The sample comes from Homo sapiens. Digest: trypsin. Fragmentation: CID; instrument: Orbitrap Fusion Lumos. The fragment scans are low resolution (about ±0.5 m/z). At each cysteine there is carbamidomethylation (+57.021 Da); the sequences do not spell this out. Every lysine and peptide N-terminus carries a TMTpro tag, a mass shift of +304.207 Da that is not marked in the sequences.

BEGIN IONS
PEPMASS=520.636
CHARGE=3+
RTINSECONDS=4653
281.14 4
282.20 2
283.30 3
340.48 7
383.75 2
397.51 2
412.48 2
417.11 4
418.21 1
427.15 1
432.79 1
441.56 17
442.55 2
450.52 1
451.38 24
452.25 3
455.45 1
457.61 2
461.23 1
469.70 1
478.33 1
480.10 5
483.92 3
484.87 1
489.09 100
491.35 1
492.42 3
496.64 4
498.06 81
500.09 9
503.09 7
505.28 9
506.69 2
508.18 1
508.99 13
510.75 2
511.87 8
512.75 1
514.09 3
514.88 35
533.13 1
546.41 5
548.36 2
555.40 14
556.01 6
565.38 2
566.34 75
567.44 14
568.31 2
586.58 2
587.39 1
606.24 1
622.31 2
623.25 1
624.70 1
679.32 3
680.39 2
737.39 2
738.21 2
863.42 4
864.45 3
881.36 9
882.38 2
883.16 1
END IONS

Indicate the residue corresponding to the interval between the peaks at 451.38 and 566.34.
With a residue mass of 115.03, aspartate (D) matches the gap of 114.96.

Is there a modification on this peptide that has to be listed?
The answer is no.

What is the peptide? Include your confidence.
GFLDGSLDK - 99%

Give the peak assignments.
383.75 = y4++; 441.56 = b6++; 451.38 = y1+; 452.25 = y1+ isotope; 489.09 = b7-H2O++; 498.06 = b7++; 508.99 = b2+; 514.88 = prec-H2O+++; 548.36 = y2-H2O+; 555.40 = b8++; 566.34 = y2+; 567.44 = y2+ isotope; 679.32 = y3+; 863.42 = b6-H2O+; 864.45 = b6-H2O+ isotope; 881.36 = b6+; 882.38 = b6+ isotope